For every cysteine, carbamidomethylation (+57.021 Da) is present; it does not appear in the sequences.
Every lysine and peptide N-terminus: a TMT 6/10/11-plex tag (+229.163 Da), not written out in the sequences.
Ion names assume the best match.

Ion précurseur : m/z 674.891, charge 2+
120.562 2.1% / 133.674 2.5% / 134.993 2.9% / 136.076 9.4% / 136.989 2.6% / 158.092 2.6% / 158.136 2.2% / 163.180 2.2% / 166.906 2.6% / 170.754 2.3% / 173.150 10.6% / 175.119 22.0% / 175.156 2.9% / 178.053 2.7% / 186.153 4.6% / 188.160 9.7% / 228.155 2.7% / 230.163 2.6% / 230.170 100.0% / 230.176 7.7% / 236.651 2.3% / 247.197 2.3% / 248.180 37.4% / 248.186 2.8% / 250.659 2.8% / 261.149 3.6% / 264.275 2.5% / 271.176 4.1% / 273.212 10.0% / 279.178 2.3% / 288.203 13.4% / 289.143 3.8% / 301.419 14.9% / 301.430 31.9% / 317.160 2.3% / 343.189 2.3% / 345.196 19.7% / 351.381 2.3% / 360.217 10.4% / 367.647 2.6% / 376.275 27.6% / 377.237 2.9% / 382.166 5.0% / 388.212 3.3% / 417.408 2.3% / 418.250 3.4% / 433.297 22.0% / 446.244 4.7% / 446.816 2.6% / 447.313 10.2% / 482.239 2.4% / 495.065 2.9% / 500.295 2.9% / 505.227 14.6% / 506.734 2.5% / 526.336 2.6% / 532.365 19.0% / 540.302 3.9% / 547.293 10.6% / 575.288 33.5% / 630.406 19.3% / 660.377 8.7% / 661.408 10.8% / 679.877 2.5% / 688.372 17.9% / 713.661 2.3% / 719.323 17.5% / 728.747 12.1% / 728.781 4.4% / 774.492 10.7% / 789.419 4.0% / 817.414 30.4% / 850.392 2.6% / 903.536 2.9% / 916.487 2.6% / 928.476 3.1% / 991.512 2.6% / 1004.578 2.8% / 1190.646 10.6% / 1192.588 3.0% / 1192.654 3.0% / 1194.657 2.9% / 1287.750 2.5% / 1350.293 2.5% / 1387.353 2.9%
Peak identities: {"y1 +K": 376.275, "y2 +G": 433.297, "y3 +V": 532.365, "y4 +E": 661.408, "y5 +L": 774.492, "y6 +E": 903.536, "y7 +T": 1004.578, "b1 +D": 345.196, "b2 +T": 446.244, "b3 +E": 575.288, "b4 +L": 688.372, "b5 +E": 817.414, "b6 +V": 916.487, "a2": 418.250, "a3": 547.293, "a4": 660.377, "a5": 789.419, "cleaved tag": 230.170}
First choice: DTELEVGK
Estimated confidence: very high, 99%
PTMs: only the fixed ones
Intensity explained: 45%
Source protein: Centrosomal protein POC5 (Poc5, Q9DBS8)
Organism: Mus musculus
Neutral mass: 1347.767 Da

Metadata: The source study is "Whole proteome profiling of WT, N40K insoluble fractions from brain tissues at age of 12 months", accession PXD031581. Organism of origin: Mus musculus. Experimental condition: run type: fraction series; material: hippocampus; time: 12 months of age; extract: RIPA-insoluble fraction (8 M urea, 2% SDS); tmt mix: wild type and N40K transgenic; fraction: 25. Digestion enzyme: trypsin. Mass spectrometer Q Exactive HF, fragmentation HCD.